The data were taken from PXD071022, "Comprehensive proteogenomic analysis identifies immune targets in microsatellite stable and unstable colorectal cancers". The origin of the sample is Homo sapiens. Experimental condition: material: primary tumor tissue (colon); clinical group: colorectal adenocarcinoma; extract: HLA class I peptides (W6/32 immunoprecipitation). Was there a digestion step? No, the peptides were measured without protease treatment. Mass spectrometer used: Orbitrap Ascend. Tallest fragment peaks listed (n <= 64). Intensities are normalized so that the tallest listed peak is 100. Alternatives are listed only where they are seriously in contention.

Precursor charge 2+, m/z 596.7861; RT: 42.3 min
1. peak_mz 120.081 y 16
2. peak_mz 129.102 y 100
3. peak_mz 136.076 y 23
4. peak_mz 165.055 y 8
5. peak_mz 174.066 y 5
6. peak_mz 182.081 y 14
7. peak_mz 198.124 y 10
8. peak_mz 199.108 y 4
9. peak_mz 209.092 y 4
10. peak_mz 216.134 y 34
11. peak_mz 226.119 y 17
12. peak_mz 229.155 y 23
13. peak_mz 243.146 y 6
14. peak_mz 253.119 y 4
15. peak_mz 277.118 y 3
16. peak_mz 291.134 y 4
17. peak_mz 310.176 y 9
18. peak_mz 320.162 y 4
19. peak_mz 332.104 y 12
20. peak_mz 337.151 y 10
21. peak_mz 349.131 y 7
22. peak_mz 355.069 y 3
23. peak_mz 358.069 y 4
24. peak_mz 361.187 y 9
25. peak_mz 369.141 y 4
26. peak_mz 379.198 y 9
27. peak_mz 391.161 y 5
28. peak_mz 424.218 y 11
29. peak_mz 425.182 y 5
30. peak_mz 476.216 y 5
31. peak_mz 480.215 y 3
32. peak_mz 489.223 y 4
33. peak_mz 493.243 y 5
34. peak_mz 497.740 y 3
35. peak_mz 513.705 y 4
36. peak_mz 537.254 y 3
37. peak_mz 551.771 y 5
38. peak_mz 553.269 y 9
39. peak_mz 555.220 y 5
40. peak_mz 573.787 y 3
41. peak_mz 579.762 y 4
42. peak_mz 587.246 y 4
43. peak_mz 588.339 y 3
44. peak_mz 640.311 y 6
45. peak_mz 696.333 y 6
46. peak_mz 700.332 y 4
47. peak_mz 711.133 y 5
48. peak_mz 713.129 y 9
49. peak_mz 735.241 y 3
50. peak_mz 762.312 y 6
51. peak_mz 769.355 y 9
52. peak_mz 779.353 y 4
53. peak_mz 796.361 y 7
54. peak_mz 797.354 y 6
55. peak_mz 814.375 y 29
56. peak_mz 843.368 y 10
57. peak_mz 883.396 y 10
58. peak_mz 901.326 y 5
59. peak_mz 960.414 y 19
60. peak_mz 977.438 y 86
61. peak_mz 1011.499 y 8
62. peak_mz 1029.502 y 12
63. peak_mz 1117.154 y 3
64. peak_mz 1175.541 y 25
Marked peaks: immonium F at 120.08 | immonium Y at 136.08 | y1 at 182.08 | b2-H2O at 198.12 | b2-NH3 at 199.11 | b2 at 216.13 | int. NK at 243.15 | int. FE at 277.12 | y2 at 310.18 | b3-H2O at 361.19 | b3 at 379.20 | int. NFE at 391.16 | y3 at 424.22 | int. YNF at 425.18 | b4-NH3 at 476.22 | y7-H2O++ at 480.22 | y7++ at 489.22 | b4 at 493.24 | b8-NH3++ at 497.74 | b5 at 640.31 | y5 at 700.33 | b6 at 769.36 | y6-H2O at 796.36 | y6-NH3 at 797.35 | y6 at 814.38 | b7 at 883.40 | y7-NH3 at 960.41 | y7 at 977.44 | b8 at 1011.50
Best hit: SKYNFENKY - 0.99
Mods: none
Formula: C55H77N13O17
Precursor mass error: +1.3 ppm
Explained intensity: 52%
Backbone bonds with an ion: 7 of 8
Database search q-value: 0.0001
Neutral mass: 1191.558 Da
Order not shown by the fragments: S1-K2